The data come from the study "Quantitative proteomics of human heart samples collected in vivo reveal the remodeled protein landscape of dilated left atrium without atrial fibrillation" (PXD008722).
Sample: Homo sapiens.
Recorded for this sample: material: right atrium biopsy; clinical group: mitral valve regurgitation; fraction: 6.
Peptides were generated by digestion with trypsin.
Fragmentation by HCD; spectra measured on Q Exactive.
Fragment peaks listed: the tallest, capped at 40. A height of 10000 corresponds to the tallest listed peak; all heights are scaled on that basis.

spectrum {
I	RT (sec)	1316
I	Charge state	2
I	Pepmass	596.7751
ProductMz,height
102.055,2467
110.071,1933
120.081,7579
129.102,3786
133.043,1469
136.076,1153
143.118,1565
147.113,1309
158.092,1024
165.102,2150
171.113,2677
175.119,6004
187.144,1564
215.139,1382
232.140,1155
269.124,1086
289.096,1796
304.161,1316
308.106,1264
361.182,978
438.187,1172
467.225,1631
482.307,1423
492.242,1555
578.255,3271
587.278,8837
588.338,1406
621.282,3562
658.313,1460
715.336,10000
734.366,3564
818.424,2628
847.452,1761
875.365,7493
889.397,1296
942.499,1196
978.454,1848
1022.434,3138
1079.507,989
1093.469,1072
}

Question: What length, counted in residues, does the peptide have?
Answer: The peptide is 11 residues long.

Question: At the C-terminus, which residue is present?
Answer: It is arginine (R).

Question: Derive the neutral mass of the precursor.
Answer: 1191.536 Da; that is (m/z − 1.00728) times 2.

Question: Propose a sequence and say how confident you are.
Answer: VAFC(cam)GAPEEGR, 99%

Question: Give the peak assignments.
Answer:
| m/z | ion |
|---|---|
| 175.12 | y1 |
| 232.14 | y2 |
| 361.18 | y3 |
| 587.28 | y5 |
| 658.31 | y6 |
| 715.34 | y7 |
| 875.37 | y8 |
| 438.19 | y8²⁺ |
| 1022.43 | y9 |
| 1093.47 | y10 |
| 171.11 | b2 |
| 158.09 | y1-NH3 |
| 143.12 | a2 |
| 289.10 | int(C(cam)GA) |
| 308.11 | int(FC(cam)) |
| 102.06 | imm E |
| 120.08 | imm F |
| 133.04 | imm C(cam) |